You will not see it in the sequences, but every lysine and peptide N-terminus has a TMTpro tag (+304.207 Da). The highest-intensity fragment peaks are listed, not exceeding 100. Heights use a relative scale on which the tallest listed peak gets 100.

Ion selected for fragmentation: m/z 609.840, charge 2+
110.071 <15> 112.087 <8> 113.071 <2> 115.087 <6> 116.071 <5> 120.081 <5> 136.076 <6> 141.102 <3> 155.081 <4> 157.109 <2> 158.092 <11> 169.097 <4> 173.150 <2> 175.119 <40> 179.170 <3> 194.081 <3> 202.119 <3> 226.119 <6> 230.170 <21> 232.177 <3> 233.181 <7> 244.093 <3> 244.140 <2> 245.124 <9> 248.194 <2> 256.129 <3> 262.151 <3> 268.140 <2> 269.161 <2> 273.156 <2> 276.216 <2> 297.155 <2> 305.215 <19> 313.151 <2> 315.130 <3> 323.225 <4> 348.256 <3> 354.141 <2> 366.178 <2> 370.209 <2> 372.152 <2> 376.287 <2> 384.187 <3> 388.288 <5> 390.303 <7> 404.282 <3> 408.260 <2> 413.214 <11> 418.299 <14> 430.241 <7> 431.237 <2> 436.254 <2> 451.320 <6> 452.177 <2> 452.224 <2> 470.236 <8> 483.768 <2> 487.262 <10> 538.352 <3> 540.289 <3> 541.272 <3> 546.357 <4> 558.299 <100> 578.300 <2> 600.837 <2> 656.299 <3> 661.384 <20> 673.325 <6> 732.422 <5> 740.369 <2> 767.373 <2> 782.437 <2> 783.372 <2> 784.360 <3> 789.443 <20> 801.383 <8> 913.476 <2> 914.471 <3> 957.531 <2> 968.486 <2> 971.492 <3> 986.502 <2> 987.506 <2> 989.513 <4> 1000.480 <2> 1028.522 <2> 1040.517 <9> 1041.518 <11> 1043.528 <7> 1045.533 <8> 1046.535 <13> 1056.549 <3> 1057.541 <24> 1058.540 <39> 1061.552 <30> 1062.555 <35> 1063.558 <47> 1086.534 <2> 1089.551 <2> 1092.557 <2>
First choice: IQDAGPASR (0.99)
Elemental formula: C45[13C]7H88N14[15N]2O17
Calculated mass: 1217.6689 Da
Matched intensity: 46%
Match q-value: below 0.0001
Residues whose order the peaks leave open: P6-A7
Ions assigned: R-NH3 immonium = 112.087 | y1-H2O = 157.109 | y1-NH3 = 158.092 | y1 = 175.119 | internal AGP = 226.119 | internal DAG = 244.093 | y2-H2O = 244.140 | y2-NH3 = 245.124 | internal PAS = 256.129 | y2 = 262.151 | internal AGPA = 297.155 | tag ion = 305.215 | internal GPAS = 313.151 | internal QDA = 315.130 | internal QDAG = 372.152 | a1 = 390.303 | y4-NH3 = 413.214 | b1 = 418.299 | y4 = 430.241 | y5-NH3 = 470.236 | y5 = 487.262 | y6-H2O = 540.289 | y6-NH3 = 541.272 | b2 = 546.357 | y6 = 558.299 | precursor-H2O^2+ = 600.837 | y7-NH3 = 656.299 | b3 = 661.384 | y7 = 673.325 | b4 = 732.422 | y8-H2O = 783.372 | y8-NH3 = 784.360 | b5 = 789.443 | y8 = 801.383 | b7 = 957.531

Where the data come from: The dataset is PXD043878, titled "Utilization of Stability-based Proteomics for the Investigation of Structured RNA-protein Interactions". Sample from Homo sapiens. Sample details: strain: LNCaP; material: nuclear lysate. Protease: trypsin. The instrument was Orbitrap Exploris 480, and the fragmentation method was HCD.